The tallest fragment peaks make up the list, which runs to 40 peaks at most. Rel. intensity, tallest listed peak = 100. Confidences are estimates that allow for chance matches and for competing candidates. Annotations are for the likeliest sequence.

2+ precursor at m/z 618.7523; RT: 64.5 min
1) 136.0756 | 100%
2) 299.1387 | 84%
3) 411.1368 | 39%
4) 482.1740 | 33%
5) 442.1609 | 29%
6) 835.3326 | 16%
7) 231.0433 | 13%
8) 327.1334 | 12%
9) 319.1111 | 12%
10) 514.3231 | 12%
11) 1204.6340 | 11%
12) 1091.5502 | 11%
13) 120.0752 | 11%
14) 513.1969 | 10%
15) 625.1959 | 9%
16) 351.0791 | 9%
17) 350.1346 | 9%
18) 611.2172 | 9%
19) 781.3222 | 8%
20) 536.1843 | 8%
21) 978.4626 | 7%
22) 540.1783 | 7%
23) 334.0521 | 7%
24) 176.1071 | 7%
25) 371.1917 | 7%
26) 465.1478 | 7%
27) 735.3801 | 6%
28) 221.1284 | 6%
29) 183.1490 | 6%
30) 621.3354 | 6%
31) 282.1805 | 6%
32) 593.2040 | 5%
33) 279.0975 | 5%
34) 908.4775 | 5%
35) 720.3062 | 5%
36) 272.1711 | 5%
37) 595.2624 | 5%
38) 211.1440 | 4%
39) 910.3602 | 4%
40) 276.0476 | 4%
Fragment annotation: immonium Y = 136.0756 | YD internal = 279.0975 | a(2) = 299.1387 | b(2) = 327.1334 | YDA internal = 350.1346 | b(3) = 442.1609 | b(4) = 513.1969 | y(6)-H2O = 593.2040 | y(6) = 611.2172 | y(9) = 910.3602
Top hit: YYDALCSGEIC (confidence 0.90)
Calculated monoisotopic mass: 1235.4839 Da
Intensity explained: 48%
Species: Homo sapiens

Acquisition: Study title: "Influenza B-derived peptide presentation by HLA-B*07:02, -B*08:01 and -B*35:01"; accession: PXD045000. Organism: Homo sapiens. Sample details: strain: C1R.B*35:01; material: B-lymphoblastoid cells; genotype: transfected with HLA-B*35:01; treatment: uninfected; extract: HLA class I peptides immunopurified with W6/32 antibody; fraction: pool 4. No enzymatic digestion preceded the measurement of these peptides. Instrument of acquisition: Q Exactive.